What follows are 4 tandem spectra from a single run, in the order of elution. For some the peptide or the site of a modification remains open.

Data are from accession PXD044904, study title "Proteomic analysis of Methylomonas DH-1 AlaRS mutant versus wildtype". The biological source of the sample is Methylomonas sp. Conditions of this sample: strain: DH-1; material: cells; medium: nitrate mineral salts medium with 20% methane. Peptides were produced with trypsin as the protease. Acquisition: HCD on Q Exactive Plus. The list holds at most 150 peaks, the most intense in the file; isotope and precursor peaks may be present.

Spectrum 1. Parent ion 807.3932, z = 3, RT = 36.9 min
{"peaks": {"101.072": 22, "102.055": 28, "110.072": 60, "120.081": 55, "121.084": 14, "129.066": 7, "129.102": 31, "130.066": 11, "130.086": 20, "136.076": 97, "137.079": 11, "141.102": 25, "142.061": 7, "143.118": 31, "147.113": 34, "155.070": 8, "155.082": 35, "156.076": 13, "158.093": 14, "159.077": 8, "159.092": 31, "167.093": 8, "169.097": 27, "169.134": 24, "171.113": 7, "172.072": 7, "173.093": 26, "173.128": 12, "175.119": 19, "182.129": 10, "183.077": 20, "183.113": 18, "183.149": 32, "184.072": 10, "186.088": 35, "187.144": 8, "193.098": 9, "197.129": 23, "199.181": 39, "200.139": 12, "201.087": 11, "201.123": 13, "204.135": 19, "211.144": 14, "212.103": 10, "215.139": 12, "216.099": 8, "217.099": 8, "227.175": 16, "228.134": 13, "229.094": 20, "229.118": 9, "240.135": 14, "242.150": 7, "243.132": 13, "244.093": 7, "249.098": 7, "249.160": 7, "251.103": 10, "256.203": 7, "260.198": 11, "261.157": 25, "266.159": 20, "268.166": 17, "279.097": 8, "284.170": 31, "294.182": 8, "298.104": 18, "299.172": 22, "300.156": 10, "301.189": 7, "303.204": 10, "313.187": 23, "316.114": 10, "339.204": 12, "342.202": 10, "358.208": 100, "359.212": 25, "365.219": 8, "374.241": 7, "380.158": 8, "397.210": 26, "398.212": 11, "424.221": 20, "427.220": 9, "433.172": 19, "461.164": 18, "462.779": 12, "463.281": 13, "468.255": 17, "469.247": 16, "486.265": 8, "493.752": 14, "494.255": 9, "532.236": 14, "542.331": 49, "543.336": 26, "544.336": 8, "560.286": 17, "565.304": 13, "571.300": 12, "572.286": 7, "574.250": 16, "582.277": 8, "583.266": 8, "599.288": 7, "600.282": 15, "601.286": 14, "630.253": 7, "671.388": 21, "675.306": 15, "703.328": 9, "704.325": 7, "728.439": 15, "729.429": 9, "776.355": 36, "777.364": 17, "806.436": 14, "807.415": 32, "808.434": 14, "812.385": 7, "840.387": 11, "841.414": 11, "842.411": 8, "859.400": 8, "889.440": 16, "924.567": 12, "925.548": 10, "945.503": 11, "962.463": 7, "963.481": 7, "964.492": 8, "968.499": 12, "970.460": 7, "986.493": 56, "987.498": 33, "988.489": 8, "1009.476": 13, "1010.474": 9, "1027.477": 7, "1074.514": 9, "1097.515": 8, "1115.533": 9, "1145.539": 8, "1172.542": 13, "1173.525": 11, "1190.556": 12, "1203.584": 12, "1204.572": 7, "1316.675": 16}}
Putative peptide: EADYLLQHGYLEPLTDFEHK selected as M+2
Chance of being right: 99%
Other contenders: n/a
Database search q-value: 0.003
Order taken from the database: E1-A2, Y4-H8, F17-E18
Fragment annotation:
101.072 → immonium Q
102.055 → a1
110.072 → immonium H
120.081 → immonium F
121.084 → immonium F M+1
129.102 → y1-18
130.086 → y1-17
136.076 → immonium Y
137.079 → immonium Y M+1
147.113 → y1
173.093 → a2
183.077 → b2-18
201.087 → b2
266.159 → y2-18
284.170 → y2
298.104 → b3-18
316.114 → b3
427.220 → internal PLTD
461.164 → b4-18
493.752 → y8(2+)
494.255 → y8(2+) M+1
560.286 → y4
574.250 → b5-18
675.306 → y5
703.328 → internal PLTDFE
704.325 → internal PLTDFE M+1
776.355 → y6
777.364 → y6 M+1
889.440 → y7
970.460 → b8
986.493 → y8
987.498 → y8 M+1
1009.476 → b9-18
1010.474 → b9-18 M+1
1027.477 → b9
1097.515 → y9-18
1115.533 → y9
1172.542 → b10-18
1173.525 → b10-17
1190.556 → b10

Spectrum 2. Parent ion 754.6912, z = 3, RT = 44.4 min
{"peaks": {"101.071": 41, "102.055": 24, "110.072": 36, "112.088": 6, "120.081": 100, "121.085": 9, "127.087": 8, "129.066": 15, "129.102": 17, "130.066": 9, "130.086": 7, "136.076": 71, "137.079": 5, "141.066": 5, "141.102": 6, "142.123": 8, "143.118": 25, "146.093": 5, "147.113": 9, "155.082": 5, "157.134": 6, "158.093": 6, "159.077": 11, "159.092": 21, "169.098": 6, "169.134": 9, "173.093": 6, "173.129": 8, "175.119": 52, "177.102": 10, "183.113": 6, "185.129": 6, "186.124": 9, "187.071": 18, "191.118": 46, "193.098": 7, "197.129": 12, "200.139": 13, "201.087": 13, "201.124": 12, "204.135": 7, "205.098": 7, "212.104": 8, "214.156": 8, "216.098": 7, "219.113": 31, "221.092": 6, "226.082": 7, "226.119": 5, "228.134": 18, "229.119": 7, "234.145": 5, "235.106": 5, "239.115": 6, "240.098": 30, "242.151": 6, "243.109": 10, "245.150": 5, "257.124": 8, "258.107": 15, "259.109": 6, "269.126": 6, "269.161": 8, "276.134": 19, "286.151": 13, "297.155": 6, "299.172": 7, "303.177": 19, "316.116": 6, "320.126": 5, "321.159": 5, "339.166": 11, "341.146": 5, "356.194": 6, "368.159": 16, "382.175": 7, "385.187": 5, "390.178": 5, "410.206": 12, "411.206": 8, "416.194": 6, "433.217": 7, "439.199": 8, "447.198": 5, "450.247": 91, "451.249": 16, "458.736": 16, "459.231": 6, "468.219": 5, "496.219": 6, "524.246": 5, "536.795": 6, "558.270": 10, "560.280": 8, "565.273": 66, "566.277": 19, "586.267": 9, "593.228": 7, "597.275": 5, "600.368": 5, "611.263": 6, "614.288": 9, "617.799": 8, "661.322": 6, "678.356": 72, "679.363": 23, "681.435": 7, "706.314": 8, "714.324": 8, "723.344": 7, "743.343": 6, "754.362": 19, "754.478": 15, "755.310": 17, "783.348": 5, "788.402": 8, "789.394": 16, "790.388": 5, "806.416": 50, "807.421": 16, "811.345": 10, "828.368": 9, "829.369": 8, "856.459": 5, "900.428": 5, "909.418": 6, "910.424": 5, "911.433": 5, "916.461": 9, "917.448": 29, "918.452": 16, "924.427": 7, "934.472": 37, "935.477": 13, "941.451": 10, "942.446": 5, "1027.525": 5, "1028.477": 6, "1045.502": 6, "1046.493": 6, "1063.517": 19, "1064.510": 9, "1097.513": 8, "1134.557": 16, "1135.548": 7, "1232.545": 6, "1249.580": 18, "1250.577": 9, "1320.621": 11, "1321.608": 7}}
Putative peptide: AFYGFQNLADAEQQLDFQR selected as M+1
Chance of being right: 99%
Other contenders: n/a
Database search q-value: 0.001
Order taken from the database: A1-F2
Fragment annotation:
101.071 → immonium Q
102.055 → immonium E
112.088 → immonium R-17
120.081 → immonium F
121.085 → immonium F M+1
136.076 → immonium Y
137.079 → immonium Y M+1
157.134 → internal LA-28
158.093 → y1-17
159.077 → internal AD-28
173.093 → internal AE-28
175.119 → y1
177.102 → internal GF-28
185.129 → internal LA
187.071 → internal AD
191.118 → a2
193.098 → internal YG-28
200.139 → internal NL-28
201.087 → internal AE
201.124 → internal LD-28
205.098 → internal GF
214.156 → internal QL-28
219.113 → b2
221.092 → internal YG
228.134 → internal NL
229.119 → internal LD
240.098 → internal EQ-18
242.151 → internal QL
243.109 → internal QN
257.124 → internal QQ
258.107 → internal EQ
259.109 → internal EQ M+1
276.134 → internal FQ
286.151 → y2-17
299.172 → internal NLA
303.177 → y2
316.116 → internal DAE
356.194 → internal QNL
368.159 → internal FYG
382.175 → b3
390.178 → internal FQN
411.206 → a4
433.217 → y3-17
439.199 → b4
447.198 → internal GFQN
450.247 → y3
451.249 → y3 M+1
458.736 → y7-18(2+)
459.231 → y7-17(2+)
496.219 → internal YGFQ
558.270 → a5
565.273 → y4
566.277 → y4 M+1
586.267 → b5
678.356 → y5
679.363 → y5 M+1
714.324 → b6
754.362 → parent(3+)
788.402 → y6-18
789.394 → y6-17
806.416 → y6
807.421 → y6 M+1
811.345 → b7-17
828.368 → b7
829.369 → b7 M+1
916.461 → y7-18
917.448 → y7-17
918.452 → y7-17 M+1
924.427 → b8-17
934.472 → y7
935.477 → y7 M+1
941.451 → b8
1045.502 → y8-18
1063.517 → y8
1134.557 → y9
1232.545 → y10-17
1249.580 → y10
1250.577 → y10 M+1
1320.621 → y11

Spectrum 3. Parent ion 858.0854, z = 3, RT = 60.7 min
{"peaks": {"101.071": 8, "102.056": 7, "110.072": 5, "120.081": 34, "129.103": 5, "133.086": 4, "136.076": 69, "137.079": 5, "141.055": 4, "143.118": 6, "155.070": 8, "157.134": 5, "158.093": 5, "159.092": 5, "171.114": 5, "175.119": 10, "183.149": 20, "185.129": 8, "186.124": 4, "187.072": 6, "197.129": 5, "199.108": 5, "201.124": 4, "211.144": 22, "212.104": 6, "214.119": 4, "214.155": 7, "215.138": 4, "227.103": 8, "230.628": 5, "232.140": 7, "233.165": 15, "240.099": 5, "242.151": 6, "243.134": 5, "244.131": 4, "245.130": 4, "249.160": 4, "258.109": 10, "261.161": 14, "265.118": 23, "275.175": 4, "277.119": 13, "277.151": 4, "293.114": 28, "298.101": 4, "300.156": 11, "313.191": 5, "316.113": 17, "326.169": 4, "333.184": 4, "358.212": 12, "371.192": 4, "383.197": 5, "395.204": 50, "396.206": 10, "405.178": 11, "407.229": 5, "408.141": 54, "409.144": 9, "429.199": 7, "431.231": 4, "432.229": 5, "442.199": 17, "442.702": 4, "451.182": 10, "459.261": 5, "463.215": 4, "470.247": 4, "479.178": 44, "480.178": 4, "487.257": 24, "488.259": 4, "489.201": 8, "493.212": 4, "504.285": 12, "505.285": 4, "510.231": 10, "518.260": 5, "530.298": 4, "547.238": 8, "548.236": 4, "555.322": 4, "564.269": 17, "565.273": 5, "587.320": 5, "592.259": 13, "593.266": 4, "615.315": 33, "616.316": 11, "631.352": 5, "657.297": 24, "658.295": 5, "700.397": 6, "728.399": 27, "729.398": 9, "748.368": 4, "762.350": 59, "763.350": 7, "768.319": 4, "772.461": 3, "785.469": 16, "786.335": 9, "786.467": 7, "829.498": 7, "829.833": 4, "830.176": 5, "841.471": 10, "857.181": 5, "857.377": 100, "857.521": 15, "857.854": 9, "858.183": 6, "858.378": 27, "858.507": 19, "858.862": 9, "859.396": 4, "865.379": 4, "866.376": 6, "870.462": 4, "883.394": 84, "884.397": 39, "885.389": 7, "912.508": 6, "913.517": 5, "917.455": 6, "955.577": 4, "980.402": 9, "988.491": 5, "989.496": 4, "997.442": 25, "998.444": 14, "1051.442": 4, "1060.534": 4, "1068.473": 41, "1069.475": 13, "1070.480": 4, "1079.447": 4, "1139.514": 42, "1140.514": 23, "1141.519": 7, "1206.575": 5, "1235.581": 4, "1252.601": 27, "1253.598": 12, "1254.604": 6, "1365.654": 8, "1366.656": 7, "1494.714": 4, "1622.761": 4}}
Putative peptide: YEDAIPLFEQLLAANPEFDYGR selected as M+1
Chance of being right: 99%
Other contenders: n/a
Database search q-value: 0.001
Order taken from the database: Y1-E2, P6-Q10
Fragment annotation:
101.071 → immonium Q
102.056 → immonium E
120.081 → immonium F
136.076 → immonium Y
137.079 → immonium Y M+1
157.134 → internal AI-28
158.093 → y1-17
175.119 → y1
183.149 → internal IP-28
185.129 → internal AI
187.072 → internal DA
199.108 → internal PE-28
211.144 → internal IP
212.104 → internal NP
214.155 → internal QL-28
227.103 → internal PE
232.140 → y2
233.165 → internal LF-28
240.099 → internal EQ-18
242.151 → internal QL
258.109 → internal EQ
261.161 → internal LF
265.118 → a2
277.119 → internal FE
293.114 → b2
298.101 → internal EDA-18
300.156 → internal DAI
316.113 → internal EDA
358.212 → internal PLF
371.192 → internal EQL
395.204 → y3
396.206 → y3 M+1
405.178 → internal FEQ
408.141 → b3
409.144 → b3 M+1
429.199 → internal EDAI
442.199 → y7(2+)
442.702 → y7(2+) M+1
451.182 → a4
479.178 → b4
480.178 → b4 M+1
487.257 → internal PLFE
488.259 → internal PLFE M+1
489.201 → internal PEFD
510.231 → y4
518.260 → internal LFEQ
564.269 → a5
565.273 → a5 M+1
592.259 → b5
593.266 → b5 M+1
615.315 → internal PLFEQ
616.316 → internal PLFEQ M+1
657.297 → y5
658.295 → y5 M+1
728.399 → internal PLFEQL
729.398 → internal PLFEQL M+1
786.335 → y6
865.379 → y7-18
866.376 → y7-17
883.394 → y7
884.397 → y7 M+1
980.402 → y8-17
997.442 → y8
998.444 → y8 M+1
1051.442 → y9-17
1068.473 → y9
1069.475 → y9 M+1
1070.480 → y9 M+2
1139.514 → y10
1140.514 → y10 M+1
1141.519 → y10 M+2
1206.575 → b10
1235.581 → y11-17
1252.601 → y11
1253.598 → y11 M+1
1254.604 → y11 M+2

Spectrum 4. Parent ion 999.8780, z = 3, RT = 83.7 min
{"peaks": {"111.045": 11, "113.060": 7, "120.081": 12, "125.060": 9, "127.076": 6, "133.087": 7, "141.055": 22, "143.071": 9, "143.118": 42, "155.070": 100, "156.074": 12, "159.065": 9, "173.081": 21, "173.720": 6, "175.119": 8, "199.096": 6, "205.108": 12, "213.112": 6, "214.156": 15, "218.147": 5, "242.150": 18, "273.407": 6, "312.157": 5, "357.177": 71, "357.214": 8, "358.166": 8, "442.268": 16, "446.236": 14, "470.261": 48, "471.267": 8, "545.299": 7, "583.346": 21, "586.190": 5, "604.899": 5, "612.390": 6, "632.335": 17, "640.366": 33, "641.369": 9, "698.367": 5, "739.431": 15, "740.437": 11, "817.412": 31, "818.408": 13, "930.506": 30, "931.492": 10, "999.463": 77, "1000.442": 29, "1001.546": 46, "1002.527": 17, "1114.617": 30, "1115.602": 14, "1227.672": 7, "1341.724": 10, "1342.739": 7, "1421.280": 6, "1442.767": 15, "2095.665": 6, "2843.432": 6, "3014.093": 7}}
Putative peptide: (+57.02)-IADIIGVIDEIAFQTNLLALNASVEAAR
Chance of being right: 75%
Other contenders: something else (25%)
Fragment annotation:
120.081 → immonium F
143.118 → a1
175.119 → y1
214.156 → a2
242.150 → b2
357.177 → b3
442.268 → a4
446.236 → y4
470.261 → b4
471.267 → b4 M+1
545.299 → y5
583.346 → b5
632.335 → y6
640.366 → b6
641.369 → b6 M+1
739.431 → b7
740.437 → b7 M+1
817.412 → y8
930.506 → y9
1001.546 → y10
1114.617 → y11
1341.724 → y13
1342.739 → y13 M+1
1442.767 → y14